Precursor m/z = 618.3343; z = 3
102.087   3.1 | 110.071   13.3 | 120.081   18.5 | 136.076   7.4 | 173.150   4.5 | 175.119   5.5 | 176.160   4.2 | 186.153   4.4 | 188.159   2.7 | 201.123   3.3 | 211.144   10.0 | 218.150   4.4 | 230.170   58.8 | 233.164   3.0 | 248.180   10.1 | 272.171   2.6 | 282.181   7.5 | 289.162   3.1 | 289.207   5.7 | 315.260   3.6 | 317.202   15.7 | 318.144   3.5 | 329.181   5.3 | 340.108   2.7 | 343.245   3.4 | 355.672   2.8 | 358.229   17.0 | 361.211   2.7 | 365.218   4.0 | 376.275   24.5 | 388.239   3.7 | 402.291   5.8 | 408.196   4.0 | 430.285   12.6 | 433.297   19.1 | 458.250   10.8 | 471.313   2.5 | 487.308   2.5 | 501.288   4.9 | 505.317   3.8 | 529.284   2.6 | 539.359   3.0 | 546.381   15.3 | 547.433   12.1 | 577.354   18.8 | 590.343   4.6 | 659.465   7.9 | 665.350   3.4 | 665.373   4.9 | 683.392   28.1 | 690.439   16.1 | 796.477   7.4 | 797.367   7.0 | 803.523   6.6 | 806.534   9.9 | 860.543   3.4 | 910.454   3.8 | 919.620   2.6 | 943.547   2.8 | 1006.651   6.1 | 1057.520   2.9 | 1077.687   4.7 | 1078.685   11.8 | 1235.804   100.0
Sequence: (tmt)-QPIDIFLSHDWPR (prob. 0.99)
Mods: a TMT 6/10/11-plex tag on the N-terminus
Molecular formula: C84[13C]4H130N21[15N]O22
Calculated monoisotopic mass: 1851.9835 Da
Mass error: -1.3 ppm
Share of listed intensity explained: 30%
Backbone bonds with an ion: 9 of 12
Protein: Lariat debranching enzyme (DBR1, Q9UK59)
Interpreted peaks: 110.071 [imm. H]; 120.081 [imm. F]; 175.119 [y1]; 230.170 [intact tag]; 272.171 [y2]; 355.672 [y5++]; 358.229 [b1]; 458.250 [y3]; 683.392 [b4]; 796.477 [b5]; 797.367 [y6]; 910.454 [y7]; 943.547 [b6]; 1057.520 [y8]

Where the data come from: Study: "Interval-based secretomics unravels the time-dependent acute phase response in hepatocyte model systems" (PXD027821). The sample derives from Homo sapiens. Secretomes dried, processed by SP3, digested with trypsin/LysC, TMT-labelled, pooled, high-pH reversed-phase fractionated into 8 fractions; nanoLC C18 50 cm, DDA on Q Exactive Plus or Orbitrap Fusion Lumos. Conditions of this sample: material: secretome (cell culture supernatant). Protease used: trypsin.